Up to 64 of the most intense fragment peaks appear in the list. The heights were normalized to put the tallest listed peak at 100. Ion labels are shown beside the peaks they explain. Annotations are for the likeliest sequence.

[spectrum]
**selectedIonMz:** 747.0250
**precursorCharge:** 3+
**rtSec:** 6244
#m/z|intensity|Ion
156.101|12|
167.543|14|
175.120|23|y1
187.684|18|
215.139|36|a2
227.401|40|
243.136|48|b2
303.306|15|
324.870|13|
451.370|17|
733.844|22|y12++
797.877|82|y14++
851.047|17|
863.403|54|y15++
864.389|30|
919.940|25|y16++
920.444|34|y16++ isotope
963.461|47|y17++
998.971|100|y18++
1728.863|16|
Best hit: LEASLMGAGYEVLTDDRNER (probable)
Modified residues: none; Molecular formula: C93H151N27O35S; Theoretical neutral mass: 2238.0587 Da; Error: -2.4 ppm; Backbone bonds with an ion: 7 of 19; Neutral mass: 2238.053 Da; Stretches of unproven order: L1-E2, G7-A8, G9-E19

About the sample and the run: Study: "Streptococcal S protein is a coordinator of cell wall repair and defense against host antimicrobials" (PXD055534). The sample material stems from Streptococcus pneumoniae D39. Recorded for this sample: strain: D39; material: cell lysate; medium: C+Y medium; time: exponential phase (OD600 0.2); extract: GFP-Trap pull-down. Digestion protease: trypsin. The instrument was Orbitrap Exploris 480.